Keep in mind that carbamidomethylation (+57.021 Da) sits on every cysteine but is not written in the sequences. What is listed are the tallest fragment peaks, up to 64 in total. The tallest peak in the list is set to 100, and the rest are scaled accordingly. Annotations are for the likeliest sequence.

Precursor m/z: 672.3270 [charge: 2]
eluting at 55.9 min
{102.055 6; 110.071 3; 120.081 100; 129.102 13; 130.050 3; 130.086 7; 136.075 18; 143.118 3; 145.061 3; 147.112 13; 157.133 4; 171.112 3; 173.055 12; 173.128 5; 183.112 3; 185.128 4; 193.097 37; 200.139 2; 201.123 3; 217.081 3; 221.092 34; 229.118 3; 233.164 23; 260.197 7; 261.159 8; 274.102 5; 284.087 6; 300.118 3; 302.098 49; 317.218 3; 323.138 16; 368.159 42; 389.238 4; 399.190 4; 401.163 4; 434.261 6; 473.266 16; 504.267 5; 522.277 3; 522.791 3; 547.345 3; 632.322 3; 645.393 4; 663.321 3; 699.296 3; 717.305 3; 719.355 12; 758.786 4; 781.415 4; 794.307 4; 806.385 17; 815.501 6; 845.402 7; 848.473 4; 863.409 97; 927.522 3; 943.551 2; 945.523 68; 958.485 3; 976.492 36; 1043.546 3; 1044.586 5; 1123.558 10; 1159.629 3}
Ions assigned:
147.11: y1
260.20: y2
389.24: y3
504.27: y4
632.32: y5
719.36: y6
806.39: y7
863.41: y8
976.49: y9
1123.56: y10
221.09: b2
368.16: b3
129.10: y1-H2O
130.09: y1-NH3
845.40: y8-H2O
958.49: y9-H2O
193.10: a2
663.32: prec-H2O^2
143.12: LG-CO internal
145.06: GS internal
171.11: LG internal
233.16: FL-CO internal
261.16: FL internal
102.06: immonium E
120.08: immonium F
136.08: immonium Y
Hits:
#1 GYFLGSSQDELK	0.99
Chemical formula: C60H90N14O21 | Calculated monoisotopic mass: 1342.6405 Da | Matched intensity: 65% | Residues the ladder does not order: G1-Y2

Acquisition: The material is from Nasonia vitripennis. The enzyme used for digestion was trypsin. Instrument | Q Exactive HF.